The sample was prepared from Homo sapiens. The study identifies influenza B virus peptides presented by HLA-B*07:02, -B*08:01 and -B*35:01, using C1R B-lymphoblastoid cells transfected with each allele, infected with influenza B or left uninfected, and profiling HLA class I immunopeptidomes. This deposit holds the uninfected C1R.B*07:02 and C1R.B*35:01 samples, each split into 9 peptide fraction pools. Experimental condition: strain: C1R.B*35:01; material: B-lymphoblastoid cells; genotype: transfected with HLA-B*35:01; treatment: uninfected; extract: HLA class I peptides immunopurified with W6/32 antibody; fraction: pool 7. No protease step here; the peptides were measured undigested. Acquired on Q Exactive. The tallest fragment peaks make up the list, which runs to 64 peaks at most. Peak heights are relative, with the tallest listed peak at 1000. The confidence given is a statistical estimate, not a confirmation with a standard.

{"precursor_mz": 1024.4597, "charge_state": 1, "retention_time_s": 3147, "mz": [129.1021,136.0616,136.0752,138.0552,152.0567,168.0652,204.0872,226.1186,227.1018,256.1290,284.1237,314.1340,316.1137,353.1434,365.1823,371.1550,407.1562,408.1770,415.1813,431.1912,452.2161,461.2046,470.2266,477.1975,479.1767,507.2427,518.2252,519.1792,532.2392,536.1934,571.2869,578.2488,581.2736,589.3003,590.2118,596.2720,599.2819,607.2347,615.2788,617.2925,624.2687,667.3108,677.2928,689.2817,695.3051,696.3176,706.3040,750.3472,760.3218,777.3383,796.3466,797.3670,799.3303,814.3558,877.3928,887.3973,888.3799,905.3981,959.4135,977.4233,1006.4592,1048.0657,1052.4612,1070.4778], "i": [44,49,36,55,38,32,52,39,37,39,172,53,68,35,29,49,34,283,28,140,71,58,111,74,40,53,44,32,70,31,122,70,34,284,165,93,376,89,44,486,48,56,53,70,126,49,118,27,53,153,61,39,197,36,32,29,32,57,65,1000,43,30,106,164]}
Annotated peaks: 408.1770 is y3 +PEY; 507.2427 is y4 +V; 877.3928 is y8; 431.1912 is b4; 518.2252 is b5 +S; 617.2925 is b6 +V; 599.2819 is b6-H2O; 589.3003 is a6; 1006.4592 is precursor-H2O; 284.1237 is int. PGE; 371.1550 is int. PGES; 470.2266 is int. PGESV; 136.0752 is imm(Y)
Call: FPGESVPEY
P(correct): 0.90
Next best: nothing close
PTMs: none; Elemental formula: C48H65N9O16; Monoisotopic mass: 1023.4549 Da; Precursor error: -2.4 ppm; Residues the ladder does not order: P2-E4, P7-Y9